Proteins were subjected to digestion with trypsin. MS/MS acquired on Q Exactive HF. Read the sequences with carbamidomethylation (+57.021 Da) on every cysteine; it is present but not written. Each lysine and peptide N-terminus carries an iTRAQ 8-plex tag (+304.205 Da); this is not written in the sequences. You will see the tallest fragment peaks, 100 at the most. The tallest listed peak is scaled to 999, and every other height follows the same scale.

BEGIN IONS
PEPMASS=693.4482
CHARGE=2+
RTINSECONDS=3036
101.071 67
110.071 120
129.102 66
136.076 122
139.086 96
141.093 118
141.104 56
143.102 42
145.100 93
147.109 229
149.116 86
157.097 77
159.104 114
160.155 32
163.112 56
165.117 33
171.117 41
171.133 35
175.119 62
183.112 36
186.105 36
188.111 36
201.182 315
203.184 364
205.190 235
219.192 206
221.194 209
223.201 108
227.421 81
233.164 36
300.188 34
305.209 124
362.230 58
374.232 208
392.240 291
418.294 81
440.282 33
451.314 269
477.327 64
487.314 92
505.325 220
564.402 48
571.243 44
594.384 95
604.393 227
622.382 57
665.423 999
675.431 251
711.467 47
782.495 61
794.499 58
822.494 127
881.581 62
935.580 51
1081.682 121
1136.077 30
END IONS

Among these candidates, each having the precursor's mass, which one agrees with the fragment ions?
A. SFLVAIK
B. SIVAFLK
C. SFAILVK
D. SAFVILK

Candidate B.

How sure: fairly high
Not ruled out: SLVAFLK (very low)
Matched peaks, assuming the first: 392.24 is b1+, 451.31 is y1+, 675.43 is b4+, 604.39 is b3+, 505.33 is b2+, 822.49 is b5+, 305.21 is cleaved tag, 487.31 is b2-H2O+, 477.33 is a2+, 881.58 is y5+, 782.50 is y4+, 794.50 is a5+, 935.58 is b6+, 564.40 is y2+, 711.47 is y3+